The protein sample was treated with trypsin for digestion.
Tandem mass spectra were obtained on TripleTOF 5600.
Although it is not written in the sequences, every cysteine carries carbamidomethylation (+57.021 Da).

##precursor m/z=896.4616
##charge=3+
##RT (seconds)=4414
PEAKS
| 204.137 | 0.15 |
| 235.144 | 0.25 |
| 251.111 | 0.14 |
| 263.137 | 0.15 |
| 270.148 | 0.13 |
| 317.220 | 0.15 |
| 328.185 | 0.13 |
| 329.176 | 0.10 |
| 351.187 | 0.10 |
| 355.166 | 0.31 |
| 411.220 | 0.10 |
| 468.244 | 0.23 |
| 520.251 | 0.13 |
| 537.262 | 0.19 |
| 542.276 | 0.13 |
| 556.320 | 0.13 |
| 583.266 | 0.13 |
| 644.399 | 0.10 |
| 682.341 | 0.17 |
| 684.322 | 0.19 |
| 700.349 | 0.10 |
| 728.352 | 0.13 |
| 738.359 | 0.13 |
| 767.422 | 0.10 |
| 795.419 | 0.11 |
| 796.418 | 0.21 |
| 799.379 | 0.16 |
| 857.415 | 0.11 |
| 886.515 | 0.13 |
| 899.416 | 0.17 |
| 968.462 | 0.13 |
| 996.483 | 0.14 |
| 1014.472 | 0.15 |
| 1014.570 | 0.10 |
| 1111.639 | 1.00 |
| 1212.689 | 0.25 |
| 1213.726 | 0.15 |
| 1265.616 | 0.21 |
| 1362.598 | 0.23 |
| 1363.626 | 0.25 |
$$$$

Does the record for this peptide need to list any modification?
No reportable modification.

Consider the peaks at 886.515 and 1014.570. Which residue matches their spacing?
The two peaks differ by 128.055; this matches glutamine (Q), residue mass 128.059.

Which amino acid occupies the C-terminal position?
Lysine [K].

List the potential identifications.
YVWAAHAGGTFSNITPQEIDVLIGK (prob. 99%)

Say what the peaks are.
y2 = 204.14, a2 = 235.14, b2 = 263.14, y3 = 317.22, internal IDV = 328.19, internal PQEI = 468.24, b4 = 520.25, y10^2 = 556.32, internal PQEID = 583.27, y6 = 644.40, internal PQEIDV = 682.34, b6 = 728.35, b14^2 = 738.36, b7 = 799.38, y8 = 886.52, b10-H2O = 996.48, b10 = 1014.47, y9 = 1014.57, y10 = 1111.64, y11 = 1212.69, b13 = 1362.60

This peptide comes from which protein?
Profilin (LOC110530043, A0A060VVB9), residues 29 to 53.